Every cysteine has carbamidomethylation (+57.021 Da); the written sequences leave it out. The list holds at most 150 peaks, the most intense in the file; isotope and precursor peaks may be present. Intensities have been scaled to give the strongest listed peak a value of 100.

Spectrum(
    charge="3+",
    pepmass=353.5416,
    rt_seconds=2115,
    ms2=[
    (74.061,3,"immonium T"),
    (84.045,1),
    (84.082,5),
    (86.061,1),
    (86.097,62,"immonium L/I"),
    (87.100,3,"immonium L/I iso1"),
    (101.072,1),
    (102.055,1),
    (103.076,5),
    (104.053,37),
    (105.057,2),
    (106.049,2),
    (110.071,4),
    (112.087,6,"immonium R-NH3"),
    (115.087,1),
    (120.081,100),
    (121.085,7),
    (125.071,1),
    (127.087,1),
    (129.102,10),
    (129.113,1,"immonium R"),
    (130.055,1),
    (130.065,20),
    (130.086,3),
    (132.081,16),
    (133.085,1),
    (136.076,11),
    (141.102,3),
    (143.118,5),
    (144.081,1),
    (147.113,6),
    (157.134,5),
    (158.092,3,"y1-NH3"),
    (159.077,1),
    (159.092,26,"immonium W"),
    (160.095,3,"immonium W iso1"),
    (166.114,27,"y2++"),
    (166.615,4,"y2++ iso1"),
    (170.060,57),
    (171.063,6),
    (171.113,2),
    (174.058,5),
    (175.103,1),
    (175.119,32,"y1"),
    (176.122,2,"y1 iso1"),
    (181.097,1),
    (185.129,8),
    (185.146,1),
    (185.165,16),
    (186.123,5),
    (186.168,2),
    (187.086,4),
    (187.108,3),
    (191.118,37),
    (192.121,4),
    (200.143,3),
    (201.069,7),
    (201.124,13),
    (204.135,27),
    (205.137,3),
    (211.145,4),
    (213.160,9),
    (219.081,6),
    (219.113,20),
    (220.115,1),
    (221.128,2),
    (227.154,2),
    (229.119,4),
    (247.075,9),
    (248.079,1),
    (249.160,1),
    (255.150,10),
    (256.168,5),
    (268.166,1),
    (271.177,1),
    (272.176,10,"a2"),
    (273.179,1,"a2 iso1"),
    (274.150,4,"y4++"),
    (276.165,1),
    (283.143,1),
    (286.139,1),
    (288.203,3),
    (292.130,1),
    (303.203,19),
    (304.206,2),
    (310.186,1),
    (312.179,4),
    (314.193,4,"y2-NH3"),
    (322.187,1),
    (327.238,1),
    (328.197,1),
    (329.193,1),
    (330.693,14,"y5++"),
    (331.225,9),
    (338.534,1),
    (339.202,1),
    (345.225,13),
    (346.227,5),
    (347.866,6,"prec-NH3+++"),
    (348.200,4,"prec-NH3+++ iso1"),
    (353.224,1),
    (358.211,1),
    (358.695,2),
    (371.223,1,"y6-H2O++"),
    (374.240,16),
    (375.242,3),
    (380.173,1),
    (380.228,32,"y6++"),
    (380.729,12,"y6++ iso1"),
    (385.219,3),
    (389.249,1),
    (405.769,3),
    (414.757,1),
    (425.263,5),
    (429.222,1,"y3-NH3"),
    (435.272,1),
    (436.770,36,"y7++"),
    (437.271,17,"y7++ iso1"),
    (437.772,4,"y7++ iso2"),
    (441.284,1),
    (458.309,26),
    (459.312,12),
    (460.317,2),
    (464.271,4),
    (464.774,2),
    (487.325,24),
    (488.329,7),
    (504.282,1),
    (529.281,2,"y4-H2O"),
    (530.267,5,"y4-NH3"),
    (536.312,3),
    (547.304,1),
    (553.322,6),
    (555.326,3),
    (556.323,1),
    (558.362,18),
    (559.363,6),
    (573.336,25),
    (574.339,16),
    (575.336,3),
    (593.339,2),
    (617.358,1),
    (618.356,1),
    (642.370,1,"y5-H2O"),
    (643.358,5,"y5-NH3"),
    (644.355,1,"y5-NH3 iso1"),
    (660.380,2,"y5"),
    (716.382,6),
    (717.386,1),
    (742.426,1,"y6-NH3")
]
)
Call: WIVLTDRR
Confidence in the match: secure
Modified residues: none
Chemical formula: C48H79N15O12
Bonds covered: 6 of 7
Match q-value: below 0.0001
Source protein: Uncharacterized protein (FRAAL1201, Q0RRF6)
Location: 43-50
Taxon: Frankia alni
Neutral mass: 1057.603 Da

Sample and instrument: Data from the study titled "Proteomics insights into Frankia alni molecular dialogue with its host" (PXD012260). In terms of species, the sample is from Frankia alni ACN14a. Recorded for this sample: strain: ACN14a. Digestion of the proteins employed trypsin. Instrument for these spectra: Q Exactive.